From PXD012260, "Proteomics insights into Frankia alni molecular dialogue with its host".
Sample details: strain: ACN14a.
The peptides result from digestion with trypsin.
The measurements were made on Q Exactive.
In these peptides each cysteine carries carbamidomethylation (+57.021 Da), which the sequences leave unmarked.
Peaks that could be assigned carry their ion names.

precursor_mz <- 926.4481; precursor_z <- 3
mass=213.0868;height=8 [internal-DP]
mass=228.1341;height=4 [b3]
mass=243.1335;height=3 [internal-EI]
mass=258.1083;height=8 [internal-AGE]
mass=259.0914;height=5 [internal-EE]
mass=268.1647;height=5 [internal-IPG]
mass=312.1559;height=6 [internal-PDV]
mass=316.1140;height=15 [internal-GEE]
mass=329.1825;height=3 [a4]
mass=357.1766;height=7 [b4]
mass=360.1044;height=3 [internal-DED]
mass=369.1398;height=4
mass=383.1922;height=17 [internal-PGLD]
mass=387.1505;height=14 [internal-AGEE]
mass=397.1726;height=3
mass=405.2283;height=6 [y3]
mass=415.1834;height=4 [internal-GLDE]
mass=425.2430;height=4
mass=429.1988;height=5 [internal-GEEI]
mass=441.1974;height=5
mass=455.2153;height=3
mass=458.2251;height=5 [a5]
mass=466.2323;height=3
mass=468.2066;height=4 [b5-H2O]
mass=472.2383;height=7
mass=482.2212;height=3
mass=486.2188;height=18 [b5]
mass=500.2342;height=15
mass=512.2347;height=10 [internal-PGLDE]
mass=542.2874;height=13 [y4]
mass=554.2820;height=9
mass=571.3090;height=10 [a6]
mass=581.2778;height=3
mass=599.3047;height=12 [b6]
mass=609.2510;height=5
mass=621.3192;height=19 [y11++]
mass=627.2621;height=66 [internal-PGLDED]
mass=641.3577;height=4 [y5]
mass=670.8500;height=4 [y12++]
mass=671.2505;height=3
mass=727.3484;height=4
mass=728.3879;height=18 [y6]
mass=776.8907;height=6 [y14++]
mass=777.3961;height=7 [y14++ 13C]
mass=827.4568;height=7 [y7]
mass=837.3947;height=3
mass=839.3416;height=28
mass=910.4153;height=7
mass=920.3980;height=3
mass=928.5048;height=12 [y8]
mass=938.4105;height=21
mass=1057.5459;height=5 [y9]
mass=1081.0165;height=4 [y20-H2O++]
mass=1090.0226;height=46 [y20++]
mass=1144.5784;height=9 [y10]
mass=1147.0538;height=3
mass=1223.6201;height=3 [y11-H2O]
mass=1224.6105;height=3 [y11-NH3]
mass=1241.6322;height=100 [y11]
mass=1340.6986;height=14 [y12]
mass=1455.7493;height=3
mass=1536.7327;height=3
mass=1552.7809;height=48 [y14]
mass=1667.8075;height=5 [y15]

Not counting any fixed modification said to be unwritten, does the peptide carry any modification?
Nope.

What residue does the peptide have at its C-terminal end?
R, that is, arginine.

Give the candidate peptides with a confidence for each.
- VAGEEIPGLDEDPDVPSETVSVHMVR 0.99